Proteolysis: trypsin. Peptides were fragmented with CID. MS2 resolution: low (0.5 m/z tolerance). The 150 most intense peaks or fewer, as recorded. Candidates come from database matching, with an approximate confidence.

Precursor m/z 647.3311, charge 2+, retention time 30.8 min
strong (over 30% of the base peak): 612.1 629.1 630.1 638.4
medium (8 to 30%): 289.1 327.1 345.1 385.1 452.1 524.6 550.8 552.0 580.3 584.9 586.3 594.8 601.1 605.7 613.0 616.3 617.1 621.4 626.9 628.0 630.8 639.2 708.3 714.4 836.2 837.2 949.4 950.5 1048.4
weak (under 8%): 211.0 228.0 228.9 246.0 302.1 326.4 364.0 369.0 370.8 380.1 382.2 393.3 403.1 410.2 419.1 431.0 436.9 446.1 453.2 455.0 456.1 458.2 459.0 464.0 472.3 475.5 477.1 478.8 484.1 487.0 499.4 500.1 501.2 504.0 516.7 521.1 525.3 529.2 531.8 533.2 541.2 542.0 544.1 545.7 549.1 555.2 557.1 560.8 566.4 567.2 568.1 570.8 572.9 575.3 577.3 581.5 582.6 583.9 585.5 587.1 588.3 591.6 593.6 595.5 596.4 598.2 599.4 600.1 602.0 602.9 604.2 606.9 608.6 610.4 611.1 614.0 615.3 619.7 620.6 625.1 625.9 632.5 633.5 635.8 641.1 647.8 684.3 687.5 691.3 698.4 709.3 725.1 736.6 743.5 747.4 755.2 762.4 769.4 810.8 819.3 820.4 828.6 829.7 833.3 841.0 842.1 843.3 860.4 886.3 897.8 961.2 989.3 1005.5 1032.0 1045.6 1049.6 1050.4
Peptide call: [Carbamidomethyl]-STVLQQQYNR (prob. 0.70)
Measured neutral mass: 1292.648 Da
Marked peaks: 228.0 is b(2)-H2O | 246.0 is b(2) | 289.1 is y(2) | 327.1 is b(3)-H2O | 345.1 is b(3) | 452.1 is y(3) | 458.2 is b(4) | 459.0 is b(4) 13C | 580.3 is y(4) | 586.3 is b(5) | 638.4 is precursor-H2O++ | 708.3 is y(5) | 709.3 is y(5) 13C | 714.4 is b(6) | 949.4 is y(7) | 950.5 is y(7) 13C | 1005.5 is b(8) | 1048.4 is y(8)